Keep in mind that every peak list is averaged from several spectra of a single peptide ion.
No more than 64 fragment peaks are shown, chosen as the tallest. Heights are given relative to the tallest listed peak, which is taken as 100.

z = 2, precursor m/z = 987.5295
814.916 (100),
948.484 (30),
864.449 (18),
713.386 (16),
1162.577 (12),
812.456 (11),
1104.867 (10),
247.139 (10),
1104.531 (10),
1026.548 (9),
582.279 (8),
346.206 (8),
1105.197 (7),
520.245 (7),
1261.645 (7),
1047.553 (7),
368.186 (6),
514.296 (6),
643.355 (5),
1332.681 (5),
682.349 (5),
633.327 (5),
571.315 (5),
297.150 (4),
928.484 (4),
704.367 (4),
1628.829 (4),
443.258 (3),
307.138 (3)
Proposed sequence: VFVPAGAAVDVPFALNVC[Carbamidomethyl]K 99%
PTMs: carbamidomethylation on C18
Backbone bonds with an ion: 14 of 18
Stretches of unproven order: V1-F2, P12-F13, N16-V17, C18-K19
Assignments: 247.139 = b(2), 297.150 = internal-PAGA, 307.138 = y(2), 346.206 = b(3), 368.186 = internal-PAGAA, 443.258 = b(4), 514.296 = b(5), 520.245 = y(4), 571.315 = b(6), 633.327 = y(5), 704.367 = y(6), 713.386 = b(8), 812.456 = b(9), 814.916 = y(16)^2, 864.449 = y(17)^2, 948.484 = y(8), 1026.548 = b(11), 1047.553 = y(9), 1162.577 = y(10), 1261.645 = y(11), 1332.681 = y(12), 1628.829 = y(16)

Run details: Organism(s): Zea mays. The spectra were recorded with CID fragmentation.